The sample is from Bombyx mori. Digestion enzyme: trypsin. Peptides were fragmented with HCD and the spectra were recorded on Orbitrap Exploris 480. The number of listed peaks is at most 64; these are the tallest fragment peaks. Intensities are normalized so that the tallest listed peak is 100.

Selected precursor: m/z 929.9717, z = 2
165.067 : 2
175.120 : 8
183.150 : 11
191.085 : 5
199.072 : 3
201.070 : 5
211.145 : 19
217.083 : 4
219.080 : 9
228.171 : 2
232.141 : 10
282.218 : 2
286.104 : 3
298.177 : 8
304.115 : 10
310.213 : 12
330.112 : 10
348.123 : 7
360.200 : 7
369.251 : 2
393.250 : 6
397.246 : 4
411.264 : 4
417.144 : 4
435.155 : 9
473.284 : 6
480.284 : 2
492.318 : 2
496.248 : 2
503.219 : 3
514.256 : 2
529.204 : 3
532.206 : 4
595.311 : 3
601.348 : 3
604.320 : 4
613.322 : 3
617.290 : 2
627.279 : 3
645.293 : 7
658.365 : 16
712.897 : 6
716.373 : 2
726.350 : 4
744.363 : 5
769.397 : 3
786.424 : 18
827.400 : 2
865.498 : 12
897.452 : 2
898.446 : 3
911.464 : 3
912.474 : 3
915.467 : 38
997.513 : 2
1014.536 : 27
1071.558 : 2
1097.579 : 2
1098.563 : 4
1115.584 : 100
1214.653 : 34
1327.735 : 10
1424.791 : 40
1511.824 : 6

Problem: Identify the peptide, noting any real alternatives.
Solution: MSESPLVTVEQGQLQGR (very strong)

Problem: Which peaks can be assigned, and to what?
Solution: y1 at 175.120, int PL-CO at 183.150, a2 at 191.085, int SE-H2O at 199.072, b2-H2O at 201.070, int PL at 211.145, int SE at 217.083, b2 at 219.080, y2 at 232.141, int SES-H2O at 286.104, int SPL at 298.177, int SES at 304.115, int PLV at 310.213, b3-H2O at 330.112, b3 at 348.123, y3 at 360.200, int SPLV at 397.246, int PLVT at 411.264, b4-H2O at 417.144, b4 at 435.155, y4 at 473.284, b5 at 532.206, y5 at 601.348, b6-H2O at 627.279, b6 at 645.293, y6 at 658.365, y13++ at 712.897, b7-H2O at 726.350, b7 at 744.363, y7-NH3 at 769.397, y7 at 786.424, b8-H2O at 827.400, y8-H2O at 897.452, y8-NH3 at 898.446, y8 at 915.467, y9-NH3 at 997.513, y9 at 1014.536, y10-H2O at 1097.579, y10-NH3 at 1098.563, y10 at 1115.584, y11 at 1214.653, y12 at 1327.735, y13 at 1424.791, y14 at 1511.824